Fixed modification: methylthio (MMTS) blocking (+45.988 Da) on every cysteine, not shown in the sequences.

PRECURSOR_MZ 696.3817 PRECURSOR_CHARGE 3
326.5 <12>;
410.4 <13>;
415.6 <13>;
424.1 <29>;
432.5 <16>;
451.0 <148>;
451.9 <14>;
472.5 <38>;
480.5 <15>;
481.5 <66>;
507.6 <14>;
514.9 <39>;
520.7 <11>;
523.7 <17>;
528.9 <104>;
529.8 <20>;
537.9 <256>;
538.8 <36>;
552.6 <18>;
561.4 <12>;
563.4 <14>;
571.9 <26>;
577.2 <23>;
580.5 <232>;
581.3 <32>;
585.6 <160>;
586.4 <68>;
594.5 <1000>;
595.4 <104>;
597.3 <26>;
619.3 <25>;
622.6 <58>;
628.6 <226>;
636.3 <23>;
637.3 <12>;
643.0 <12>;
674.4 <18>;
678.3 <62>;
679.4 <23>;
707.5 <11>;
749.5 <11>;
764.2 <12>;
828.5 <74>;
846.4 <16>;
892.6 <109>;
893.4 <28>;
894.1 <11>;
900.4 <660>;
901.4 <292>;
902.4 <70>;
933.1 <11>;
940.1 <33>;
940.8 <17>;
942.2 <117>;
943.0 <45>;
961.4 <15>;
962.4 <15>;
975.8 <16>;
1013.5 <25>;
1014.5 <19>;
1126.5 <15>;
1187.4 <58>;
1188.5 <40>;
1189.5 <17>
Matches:
#1 HAANKNPLDLIPELEKVW, probability 99%
Modified residues: none
Chemical formula: C96H151N25O27
Organism: Bemisia tabaci
Observed mass: 2086.123 Da
What each peak is:
y7 2+: 451.0
b9 2+: 481.5
b10-H2O 2+: 528.9
b10 2+: 537.9
b11-H2O 2+: 585.6
b11 2+: 594.5
b6-NH3: 619.3
b17 3+: 628.6
b6: 636.3
b6 M+1: 637.3
b16 2+: 892.6
y7: 900.4
y7 M+1: 901.4
y16 2+: 940.1
b17 2+: 942.2
y8: 1013.5
y8 M+1: 1014.5

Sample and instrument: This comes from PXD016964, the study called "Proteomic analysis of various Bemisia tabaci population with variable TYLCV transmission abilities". The origin of the sample is Bemisia tabaci. The sample: material: whole adult insects; medium: cotton seedlings. Digested with trypsin. For these measurements the instrument was LTQ Orbitrap Velos. The fragment scans are low resolution (about ±0.5 m/z).